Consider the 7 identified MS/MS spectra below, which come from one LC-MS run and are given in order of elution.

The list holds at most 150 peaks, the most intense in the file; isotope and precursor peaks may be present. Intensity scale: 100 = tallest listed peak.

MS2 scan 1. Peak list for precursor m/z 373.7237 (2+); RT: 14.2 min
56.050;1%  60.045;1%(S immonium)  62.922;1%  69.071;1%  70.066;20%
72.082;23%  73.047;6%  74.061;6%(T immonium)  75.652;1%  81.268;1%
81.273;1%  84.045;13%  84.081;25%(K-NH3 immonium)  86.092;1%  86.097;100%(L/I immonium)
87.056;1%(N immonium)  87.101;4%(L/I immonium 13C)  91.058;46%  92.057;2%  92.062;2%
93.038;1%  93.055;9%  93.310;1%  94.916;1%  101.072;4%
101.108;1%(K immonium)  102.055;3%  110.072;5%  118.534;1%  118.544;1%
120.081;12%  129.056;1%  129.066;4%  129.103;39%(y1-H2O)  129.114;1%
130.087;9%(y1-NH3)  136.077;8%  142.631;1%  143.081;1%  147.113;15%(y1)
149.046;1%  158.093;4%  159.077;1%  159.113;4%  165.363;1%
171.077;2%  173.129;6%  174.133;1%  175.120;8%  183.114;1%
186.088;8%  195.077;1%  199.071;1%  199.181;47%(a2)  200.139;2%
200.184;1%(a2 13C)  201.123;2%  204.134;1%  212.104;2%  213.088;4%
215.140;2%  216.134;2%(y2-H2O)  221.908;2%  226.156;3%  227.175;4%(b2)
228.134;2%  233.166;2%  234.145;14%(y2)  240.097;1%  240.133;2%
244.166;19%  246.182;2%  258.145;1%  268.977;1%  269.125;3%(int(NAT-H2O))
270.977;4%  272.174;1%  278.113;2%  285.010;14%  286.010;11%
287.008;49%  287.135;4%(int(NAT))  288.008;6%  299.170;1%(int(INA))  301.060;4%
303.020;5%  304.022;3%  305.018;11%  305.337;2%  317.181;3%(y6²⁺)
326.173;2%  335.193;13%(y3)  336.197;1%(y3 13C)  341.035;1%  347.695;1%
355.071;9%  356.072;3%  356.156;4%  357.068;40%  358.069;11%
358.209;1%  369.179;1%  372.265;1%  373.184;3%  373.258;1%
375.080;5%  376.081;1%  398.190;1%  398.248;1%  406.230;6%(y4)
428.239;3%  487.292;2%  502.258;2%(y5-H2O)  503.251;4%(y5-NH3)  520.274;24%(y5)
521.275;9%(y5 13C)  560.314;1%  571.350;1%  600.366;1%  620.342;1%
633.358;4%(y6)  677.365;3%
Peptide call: LINATSK
Conf.: 99%
Cleavages seen: 6 of 6; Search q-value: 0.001

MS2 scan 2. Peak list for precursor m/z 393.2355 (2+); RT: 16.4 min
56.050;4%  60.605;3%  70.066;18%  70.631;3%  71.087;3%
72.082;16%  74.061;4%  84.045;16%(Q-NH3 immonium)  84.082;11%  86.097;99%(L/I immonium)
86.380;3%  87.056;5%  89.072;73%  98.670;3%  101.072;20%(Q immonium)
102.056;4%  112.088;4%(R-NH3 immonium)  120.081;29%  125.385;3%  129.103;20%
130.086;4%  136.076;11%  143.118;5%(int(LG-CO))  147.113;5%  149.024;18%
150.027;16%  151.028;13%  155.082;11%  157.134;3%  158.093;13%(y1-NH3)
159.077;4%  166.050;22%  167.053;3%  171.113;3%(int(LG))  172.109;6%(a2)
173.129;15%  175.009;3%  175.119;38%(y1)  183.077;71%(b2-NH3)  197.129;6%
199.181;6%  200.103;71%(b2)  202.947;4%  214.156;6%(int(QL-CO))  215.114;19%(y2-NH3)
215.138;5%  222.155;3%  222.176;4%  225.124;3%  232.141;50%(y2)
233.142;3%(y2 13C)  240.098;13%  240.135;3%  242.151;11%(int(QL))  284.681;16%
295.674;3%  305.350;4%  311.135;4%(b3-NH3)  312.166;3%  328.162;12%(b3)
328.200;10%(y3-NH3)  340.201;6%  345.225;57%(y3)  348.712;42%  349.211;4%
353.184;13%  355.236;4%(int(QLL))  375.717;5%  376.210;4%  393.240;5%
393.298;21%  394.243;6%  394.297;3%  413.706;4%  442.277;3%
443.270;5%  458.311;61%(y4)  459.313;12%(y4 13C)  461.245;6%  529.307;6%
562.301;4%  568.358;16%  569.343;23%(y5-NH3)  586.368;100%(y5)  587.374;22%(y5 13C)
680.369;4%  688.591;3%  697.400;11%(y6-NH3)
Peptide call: AQQLLGR
Conf.: 99%
Cleavages seen: 5 of 6; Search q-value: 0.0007

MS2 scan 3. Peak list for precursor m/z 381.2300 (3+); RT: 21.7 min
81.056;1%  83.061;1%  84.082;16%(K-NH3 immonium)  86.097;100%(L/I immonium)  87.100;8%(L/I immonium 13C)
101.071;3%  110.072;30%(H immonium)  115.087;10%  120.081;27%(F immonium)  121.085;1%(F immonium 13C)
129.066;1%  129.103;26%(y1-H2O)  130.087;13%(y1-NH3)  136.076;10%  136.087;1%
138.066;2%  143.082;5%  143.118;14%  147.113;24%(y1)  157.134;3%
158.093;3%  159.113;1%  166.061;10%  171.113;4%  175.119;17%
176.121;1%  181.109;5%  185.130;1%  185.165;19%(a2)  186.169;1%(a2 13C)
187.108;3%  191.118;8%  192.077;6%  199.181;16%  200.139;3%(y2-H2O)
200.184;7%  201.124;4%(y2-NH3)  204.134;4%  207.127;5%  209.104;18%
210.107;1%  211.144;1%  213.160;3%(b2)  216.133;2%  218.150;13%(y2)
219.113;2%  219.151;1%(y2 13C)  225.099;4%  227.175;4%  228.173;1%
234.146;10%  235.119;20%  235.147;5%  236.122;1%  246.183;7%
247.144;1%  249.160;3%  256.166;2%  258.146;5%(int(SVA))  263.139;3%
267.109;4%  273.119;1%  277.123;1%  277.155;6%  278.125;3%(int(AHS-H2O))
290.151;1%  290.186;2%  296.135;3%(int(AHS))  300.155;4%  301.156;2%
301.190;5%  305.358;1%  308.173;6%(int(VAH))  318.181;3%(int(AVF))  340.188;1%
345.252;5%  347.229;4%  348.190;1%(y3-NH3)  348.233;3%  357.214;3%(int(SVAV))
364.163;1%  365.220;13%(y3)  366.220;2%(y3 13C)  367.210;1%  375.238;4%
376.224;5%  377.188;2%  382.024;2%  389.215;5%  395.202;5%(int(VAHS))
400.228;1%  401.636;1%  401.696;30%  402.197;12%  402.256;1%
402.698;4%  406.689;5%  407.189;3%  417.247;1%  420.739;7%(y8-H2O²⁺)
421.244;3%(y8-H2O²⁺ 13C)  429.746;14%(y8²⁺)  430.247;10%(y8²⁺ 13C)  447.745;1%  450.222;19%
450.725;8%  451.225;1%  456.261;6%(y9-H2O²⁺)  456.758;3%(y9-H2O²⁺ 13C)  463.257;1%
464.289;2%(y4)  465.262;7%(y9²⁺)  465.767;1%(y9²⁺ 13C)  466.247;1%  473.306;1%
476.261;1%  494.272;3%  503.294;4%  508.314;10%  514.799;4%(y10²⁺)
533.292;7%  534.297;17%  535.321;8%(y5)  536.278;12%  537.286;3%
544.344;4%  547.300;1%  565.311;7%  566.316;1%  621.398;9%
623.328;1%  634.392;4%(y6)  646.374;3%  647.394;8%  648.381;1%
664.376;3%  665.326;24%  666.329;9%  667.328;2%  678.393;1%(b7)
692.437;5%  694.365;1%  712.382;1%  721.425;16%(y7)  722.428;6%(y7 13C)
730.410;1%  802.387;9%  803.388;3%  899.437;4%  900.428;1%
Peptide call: LVAHSVAVFAK
Conf.: 99%
Cleavages seen: 10 of 10; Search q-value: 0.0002

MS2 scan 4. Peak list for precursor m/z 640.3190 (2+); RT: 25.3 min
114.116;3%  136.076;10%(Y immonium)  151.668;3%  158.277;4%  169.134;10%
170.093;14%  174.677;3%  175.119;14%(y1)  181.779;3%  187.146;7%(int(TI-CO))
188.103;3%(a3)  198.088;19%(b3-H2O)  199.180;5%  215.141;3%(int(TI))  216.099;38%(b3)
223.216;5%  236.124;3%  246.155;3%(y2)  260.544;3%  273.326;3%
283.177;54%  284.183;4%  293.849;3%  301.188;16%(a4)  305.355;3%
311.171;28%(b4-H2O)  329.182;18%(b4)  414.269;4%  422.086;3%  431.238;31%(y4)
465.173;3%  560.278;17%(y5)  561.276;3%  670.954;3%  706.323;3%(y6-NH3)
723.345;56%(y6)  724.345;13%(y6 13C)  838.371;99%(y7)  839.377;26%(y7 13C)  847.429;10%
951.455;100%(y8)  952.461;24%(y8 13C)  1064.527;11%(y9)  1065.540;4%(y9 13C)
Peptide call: GGTIIDYEGQAR
Conf.: 99%
Cleavages seen: 8 of 11; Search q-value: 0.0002

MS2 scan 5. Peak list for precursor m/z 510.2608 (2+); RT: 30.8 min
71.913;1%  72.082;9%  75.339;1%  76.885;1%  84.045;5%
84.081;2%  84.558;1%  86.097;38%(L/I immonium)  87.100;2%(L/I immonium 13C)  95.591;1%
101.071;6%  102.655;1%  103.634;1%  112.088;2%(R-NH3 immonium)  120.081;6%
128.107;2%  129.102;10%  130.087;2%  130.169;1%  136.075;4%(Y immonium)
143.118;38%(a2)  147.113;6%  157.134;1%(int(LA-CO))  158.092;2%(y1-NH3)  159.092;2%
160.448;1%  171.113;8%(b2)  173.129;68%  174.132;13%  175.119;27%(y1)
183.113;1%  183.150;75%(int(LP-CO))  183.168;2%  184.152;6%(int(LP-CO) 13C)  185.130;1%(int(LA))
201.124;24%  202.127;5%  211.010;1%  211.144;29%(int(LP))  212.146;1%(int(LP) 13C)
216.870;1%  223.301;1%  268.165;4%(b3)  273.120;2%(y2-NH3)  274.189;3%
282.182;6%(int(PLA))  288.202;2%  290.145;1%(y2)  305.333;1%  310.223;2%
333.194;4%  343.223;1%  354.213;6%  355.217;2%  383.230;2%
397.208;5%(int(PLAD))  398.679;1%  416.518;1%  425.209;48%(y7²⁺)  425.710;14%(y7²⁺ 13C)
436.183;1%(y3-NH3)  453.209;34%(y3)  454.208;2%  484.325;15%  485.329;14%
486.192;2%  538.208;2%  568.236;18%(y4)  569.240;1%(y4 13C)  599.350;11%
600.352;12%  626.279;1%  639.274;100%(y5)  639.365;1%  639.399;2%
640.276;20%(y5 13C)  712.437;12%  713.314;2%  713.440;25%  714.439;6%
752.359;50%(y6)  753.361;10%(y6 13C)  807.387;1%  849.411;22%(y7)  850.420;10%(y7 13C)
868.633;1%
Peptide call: GLPLADYDR
Conf.: 99%
Cleavages seen: 7 of 8; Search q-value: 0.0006

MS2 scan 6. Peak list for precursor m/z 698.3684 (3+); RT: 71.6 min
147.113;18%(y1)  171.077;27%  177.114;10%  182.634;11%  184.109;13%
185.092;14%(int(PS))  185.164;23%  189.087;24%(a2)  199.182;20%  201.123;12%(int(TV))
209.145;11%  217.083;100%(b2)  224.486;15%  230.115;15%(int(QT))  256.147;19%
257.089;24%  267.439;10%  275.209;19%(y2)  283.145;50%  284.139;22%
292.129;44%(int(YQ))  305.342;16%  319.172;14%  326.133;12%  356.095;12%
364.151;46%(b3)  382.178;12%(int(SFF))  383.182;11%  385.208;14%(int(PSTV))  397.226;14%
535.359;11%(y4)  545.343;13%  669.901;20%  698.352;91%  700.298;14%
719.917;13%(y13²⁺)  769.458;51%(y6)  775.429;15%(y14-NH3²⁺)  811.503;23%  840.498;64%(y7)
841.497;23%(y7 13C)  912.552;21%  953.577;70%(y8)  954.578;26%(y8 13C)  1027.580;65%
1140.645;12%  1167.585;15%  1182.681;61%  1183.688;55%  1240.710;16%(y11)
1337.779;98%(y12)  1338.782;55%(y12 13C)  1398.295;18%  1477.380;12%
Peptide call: TDFYQTPSTVIASFFLKK
Conf.: 99%
Cleavages seen: 11 of 17; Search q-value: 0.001

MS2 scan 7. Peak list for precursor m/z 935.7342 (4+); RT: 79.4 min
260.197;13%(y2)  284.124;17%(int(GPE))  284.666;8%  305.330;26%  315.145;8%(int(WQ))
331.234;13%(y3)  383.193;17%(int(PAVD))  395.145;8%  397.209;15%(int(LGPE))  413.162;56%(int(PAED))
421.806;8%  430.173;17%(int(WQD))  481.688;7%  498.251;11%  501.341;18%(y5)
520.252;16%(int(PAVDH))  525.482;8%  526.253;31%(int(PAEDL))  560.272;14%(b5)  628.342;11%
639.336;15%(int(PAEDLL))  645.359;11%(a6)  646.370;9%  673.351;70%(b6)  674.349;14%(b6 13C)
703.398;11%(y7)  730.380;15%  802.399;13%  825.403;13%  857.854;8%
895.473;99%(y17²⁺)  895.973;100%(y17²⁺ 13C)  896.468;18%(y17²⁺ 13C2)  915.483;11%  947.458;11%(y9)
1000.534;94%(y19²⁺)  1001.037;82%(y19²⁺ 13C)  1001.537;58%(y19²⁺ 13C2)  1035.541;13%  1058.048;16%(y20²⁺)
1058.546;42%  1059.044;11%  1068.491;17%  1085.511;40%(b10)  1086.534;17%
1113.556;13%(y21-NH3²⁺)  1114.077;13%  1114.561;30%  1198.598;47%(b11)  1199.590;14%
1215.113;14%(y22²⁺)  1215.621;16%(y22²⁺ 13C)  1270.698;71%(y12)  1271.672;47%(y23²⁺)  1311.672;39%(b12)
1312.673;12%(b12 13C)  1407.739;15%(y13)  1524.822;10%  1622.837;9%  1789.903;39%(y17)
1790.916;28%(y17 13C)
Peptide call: YLGPEIPAEDLLWQDPIPAVDHPLIDESDVAALK
Conf.: 90%
Cleavages seen: 15 of 33; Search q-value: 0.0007

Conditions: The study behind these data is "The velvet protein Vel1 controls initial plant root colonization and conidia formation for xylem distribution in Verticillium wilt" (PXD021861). Source species: Verticillium dahliae JR2. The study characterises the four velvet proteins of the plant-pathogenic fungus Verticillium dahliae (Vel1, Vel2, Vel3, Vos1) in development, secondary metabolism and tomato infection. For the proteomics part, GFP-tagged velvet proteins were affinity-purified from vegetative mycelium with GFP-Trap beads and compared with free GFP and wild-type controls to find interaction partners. Recorded for this sample: strain: JR2; material: vegetative mycelium; medium: potato dextrose medium; time: 72 h growth; extract: GFP-Trap affinity pull-down eluate. Protein cleavage by trypsin. For these measurements the instrument was Q Exactive HF and fragmentation was done by HCD.